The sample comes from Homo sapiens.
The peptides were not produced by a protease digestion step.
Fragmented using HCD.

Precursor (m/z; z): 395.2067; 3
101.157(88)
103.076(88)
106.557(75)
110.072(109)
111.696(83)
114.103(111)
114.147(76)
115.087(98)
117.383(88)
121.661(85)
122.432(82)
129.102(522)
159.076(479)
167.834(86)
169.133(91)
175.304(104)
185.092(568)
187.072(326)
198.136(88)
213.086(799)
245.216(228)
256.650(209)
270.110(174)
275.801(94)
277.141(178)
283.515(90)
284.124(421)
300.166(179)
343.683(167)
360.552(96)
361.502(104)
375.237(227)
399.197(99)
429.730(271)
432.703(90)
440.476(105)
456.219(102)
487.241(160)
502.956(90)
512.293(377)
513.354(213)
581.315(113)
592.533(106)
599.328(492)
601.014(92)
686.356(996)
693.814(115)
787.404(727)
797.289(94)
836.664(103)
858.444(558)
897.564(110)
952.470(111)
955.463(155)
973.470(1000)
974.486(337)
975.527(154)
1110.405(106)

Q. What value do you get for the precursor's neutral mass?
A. Multiplying (m/z − 1.00728) by 3 gives a neutral mass of 1182.598 Da.

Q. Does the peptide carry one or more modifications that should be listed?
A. No, none.

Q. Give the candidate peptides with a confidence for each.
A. LPDATSSHRTV
Conf.: 99%

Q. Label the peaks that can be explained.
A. imm(H) = 110.072, int. DA-CO = 159.076, int. PD-CO = 185.092, int. DA = 187.072, int. PD = 213.086, y(4)^2 = 256.650, int. PDA = 284.124, y(5)^2 = 300.166, y(6)^2 = 343.683, y(3) = 375.237, y(8)^2 = 429.730, y(9)^2 = 487.241, y(4) = 512.293, y(5)-H2O = 581.315, y(5) = 599.328, y(6) = 686.356, y(7) = 787.404, y(8) = 858.444, y(9)-H2O = 955.463, y(9) = 973.470